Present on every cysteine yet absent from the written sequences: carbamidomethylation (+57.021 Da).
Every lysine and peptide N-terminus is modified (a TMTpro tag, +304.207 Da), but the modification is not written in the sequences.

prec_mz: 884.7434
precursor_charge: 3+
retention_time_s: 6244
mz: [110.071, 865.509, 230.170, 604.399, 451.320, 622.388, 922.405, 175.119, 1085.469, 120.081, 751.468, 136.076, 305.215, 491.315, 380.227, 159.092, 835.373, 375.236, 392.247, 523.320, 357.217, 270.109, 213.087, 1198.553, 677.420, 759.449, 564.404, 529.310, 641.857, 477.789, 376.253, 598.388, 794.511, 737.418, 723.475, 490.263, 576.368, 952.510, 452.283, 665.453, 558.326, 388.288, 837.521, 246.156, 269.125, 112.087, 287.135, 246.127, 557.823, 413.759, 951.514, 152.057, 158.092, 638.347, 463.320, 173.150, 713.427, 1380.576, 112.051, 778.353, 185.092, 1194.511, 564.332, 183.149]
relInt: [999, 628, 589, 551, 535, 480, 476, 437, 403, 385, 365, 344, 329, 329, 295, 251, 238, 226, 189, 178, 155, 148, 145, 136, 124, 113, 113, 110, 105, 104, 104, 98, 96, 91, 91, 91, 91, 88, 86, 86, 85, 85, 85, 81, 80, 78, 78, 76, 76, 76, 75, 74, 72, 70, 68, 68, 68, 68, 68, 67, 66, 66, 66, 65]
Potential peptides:
  SVLFNPDGCCLYSGCQDSLR - 99%
Monoisotopic mass: 2651.2103 Da | Mass error: -0.7 ppm | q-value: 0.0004 | Protein: Katanin p80 WD40 repeat-containing subunit B1 (KATNB1, Q9BVA0) | Observed mass: 2651.208 Da
Explained peaks: 112.087 is R-17 immonium; 120.081 is F immonium; 136.076 is Y immonium; 158.092 is y1-17; 175.119 is y1; 185.092 is int(PD-28); 213.087 is int(PD); 270.109 is int(PDG); 305.215 is whole tag; 375.236 is y3; 392.247 is b1; 463.320 is a2; 490.263 is y4; 491.315 is b2; 604.399 is b3; 723.475 is a4; 751.468 is b4; 778.353 is y6; 835.373 is y7; 837.521 is a5; 865.509 is b5; 922.405 is y8; 1085.469 is y9; 1198.553 is y10

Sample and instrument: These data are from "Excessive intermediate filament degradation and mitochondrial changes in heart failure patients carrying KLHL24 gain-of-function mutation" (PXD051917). The sample was obtained from Homo sapiens. Proteins were cut into peptides with trypsin. Instrument used: Orbitrap Exploris 480. Fragmentation used: HCD.